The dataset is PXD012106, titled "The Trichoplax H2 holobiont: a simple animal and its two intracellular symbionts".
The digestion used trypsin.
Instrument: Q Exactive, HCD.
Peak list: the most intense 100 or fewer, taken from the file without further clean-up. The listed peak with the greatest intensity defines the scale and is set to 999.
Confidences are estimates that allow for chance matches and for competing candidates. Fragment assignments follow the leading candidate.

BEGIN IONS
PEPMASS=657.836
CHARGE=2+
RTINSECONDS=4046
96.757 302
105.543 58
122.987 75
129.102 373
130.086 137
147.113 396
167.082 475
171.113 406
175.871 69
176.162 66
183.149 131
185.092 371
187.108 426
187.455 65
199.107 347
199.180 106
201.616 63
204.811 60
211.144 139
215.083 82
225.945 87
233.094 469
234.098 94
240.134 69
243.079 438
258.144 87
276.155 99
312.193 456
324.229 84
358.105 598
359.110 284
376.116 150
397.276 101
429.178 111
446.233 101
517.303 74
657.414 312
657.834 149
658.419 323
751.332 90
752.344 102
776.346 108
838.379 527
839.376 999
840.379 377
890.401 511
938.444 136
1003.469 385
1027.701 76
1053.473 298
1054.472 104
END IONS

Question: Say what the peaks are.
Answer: 147.113 [y1] | 446.233 [y4] | 776.346 [y7] | 890.401 [y8] | 1003.469 [y9] | 199.107 [b2] | 312.193 [b3] | 129.102 [y1-H2O] | 130.086 [y1-NH3] | 258.144 [y2-NH3] | 171.113 [a2] | 657.834 [precursor^2] | 324.229 [int(PLL)]

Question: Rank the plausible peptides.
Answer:
  TPLLNNSEGNQK, 0.99